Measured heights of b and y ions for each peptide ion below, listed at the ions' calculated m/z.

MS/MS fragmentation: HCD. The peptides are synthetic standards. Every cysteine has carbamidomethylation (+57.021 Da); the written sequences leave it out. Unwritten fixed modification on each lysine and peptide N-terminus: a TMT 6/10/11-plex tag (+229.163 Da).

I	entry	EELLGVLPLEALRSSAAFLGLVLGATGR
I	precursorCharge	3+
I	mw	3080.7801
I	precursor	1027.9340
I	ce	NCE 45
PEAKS
(175.119, 28) <y1>
(232.140, 10) <y2>
(333.188, 7) <y3>
(359.213, 46) <b1>
(404.225, 5) <y4>
(461.247, 16) <y5>
(488.255, 95) <b2>
(574.331, 14) <y6>
(601.339, 59) <b3>
(673.399, 7) <y7>
(714.424, 36) <b4>
(771.445, 100) <b5>
(786.483, 4) <y8>
(788.452, 3) <y16(2+)>
(843.505, 19) <y9>
(844.994, 1) <y17(2+)>
(870.513, 64) <b6>
(875.519, 1) <b14(2+)>
(880.513, 11) <y18(2+)>
(919.035, 2) <b15(2+)>
(945.034, 1) <y19(2+)>
(954.554, 5) <b16(2+)>
(956.589, 11) <y10>
(983.597, 40) <b7>
(990.072, 14) <b17(2+)>
(1001.576, 1) <y20(2+)>
(1050.102, 8) <y21(2+)>
(1063.607, 10) <b18(2+)>
(1103.657, 10) <y11>
(1106.644, 4) <y22(2+)>
(1120.149, 3) <b19(2+)>
(1148.659, 10) <b20(2+)>
(1174.694, 10) <y12>
(1184.689, 6) <y24(2+)>
(1193.734, 2) <b9>
(1205.201, 2) <b21(2+)>
(1241.231, 4) <y25(2+)>
(1245.731, 8) <y13>
(1254.736, 1) <b22(2+)>
(1297.773, 3) <y26(2+)>
(1332.763, 9) <y14>
(1362.295, 2) <y27(2+)>
(1419.795, 17) <y15>

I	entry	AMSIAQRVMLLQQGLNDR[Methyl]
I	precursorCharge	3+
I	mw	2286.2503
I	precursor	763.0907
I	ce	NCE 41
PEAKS
(189.135, 100) <y1>
(301.207, 21) <b1>
(304.162, 8) <y2>
(432.248, 10) <b2>
(494.284, 12) <b7(2+)>
(519.280, 24) <b3>
(588.310, 17) <y5>
(609.338, 15) <b9(2+)>
(632.364, 36) <b4>
(665.880, 27) <b10(2+)>
(703.401, 28) <b5>
(716.369, 12) <y6>
(722.422, 18) <b11(2+)>
(786.452, 16) <b12(2+)>
(831.460, 11) <b6>
(844.427, 14) <y7>
(878.992, 12) <b14(2+)>
(884.996, 7) <y15(2+)>
(957.511, 16) <y8>
(1070.595, 15) <y9>
(1201.636, 16) <y10>
(1300.704, 10) <y11>

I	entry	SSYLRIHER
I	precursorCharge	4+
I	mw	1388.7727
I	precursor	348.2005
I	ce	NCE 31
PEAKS
(175.119, 54) <y1>
(221.114, 6) <y3(2+)>
(275.168, 3) <y6(3+)>
(277.656, 3) <y4(2+)>
(304.162, 30) <y2>
(317.202, 52) <b1>
(355.706, 21) <y5(2+)>
(404.234, 85) <b2>
(412.248, 100) <y6(2+)>
(418.745, 36) <b5(2+)>
(441.220, 27) <y3>
(475.287, 2) <b6(2+)>
(493.780, 26) <y7(2+)>
(537.296, 11) <y8(2+)>
(554.305, 29) <y4>
(567.298, 17) <b3>
(680.382, 7) <b4>